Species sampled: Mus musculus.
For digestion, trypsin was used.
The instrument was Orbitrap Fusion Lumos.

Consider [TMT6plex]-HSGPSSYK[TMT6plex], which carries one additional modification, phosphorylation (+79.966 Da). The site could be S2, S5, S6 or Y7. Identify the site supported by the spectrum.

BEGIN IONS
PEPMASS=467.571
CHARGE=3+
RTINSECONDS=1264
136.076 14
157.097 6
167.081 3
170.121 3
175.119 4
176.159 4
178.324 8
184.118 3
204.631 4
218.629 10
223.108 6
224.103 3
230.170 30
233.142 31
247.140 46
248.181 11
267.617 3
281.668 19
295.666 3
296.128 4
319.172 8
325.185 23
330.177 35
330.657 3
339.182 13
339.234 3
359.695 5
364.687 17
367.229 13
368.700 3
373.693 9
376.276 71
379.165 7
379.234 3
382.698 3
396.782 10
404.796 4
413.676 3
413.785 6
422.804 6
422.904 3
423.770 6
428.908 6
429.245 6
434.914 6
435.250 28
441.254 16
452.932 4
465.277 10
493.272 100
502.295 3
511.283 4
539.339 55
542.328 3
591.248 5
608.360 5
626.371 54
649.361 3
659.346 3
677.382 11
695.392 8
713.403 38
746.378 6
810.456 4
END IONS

The peptide is [TMT6plex]-HS[Phospho]GPSSYK[TMT6plex]; the site is S2. Localization to S2 is in line with b3 at 591.248, y4 at 713.403 and y5 at 810.456; localization to S5 is not. b3 at 591.248, y3 at 626.371 and y4 at 713.403 can be explained by S2 but not by S6. Fits S2, not Y7: y2 at 539.339, y3 at 626.371 and y4 at 713.403.

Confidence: 99%
Peak identities: b3-H3PO4 (493.272), y1 (376.276), y2 (539.339), y3 (626.371), b3-H3PO4(2+) (247.140), y4 (713.403), whole tag (230.170), imm(Y) (136.076), b5-H3PO4(2+) (339.182), b1 (367.229), b2-H3PO4(2+) (218.629), y4-H2O (695.392), b5-H2O(2+) (379.165), precursor-H3PO4(3+) (434.914), b3 (591.248), y3-H2O (608.360), y5 (810.456), b3(2+) (296.128), a1 (339.234), b6-H3PO4(2+) (382.698), b4-H3PO4(2+) (295.666), b1(2+) (184.118), b2(2+) (267.617)